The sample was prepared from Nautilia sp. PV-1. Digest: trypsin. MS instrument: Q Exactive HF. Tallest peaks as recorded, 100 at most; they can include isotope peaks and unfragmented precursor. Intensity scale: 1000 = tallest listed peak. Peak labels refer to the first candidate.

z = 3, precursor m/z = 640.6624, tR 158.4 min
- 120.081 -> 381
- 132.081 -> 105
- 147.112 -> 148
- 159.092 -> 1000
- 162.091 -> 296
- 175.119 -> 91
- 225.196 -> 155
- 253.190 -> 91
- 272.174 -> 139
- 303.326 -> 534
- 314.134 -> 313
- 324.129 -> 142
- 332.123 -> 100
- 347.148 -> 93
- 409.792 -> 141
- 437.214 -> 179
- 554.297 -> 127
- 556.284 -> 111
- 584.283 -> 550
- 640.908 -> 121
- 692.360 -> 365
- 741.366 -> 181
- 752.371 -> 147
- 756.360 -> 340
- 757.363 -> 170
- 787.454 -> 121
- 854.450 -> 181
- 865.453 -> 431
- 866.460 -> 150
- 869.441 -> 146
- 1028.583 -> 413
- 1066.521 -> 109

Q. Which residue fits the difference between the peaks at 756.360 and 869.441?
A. Measured gap 113.081 versus residue mass 113.084: a match to leucine or isoleucine (L/I).

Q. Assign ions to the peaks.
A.
y1 +K: 147.112
y4 +LFM[Oxidation]: 554.297
y6 +SD: 756.360
y7 +I: 869.441
b3 +AHD: 324.129
b4 +L: 437.214
b5 +F: 584.283
b7 +PA: 752.371
b8 +L: 865.453
y6-CH4SO: 692.360
a5: 556.284
imm. F: 120.081
imm. W: 159.092
y6 isotope: 757.363
b8 isotope: 866.460

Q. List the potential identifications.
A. AHDLFPALWISDLFM[Oxidation]K (almost certain, 99%)

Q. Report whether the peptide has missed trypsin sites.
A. No.

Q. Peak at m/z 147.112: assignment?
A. The ion y1 accounts for m/z 147.112: the last residue (K), charge 1+.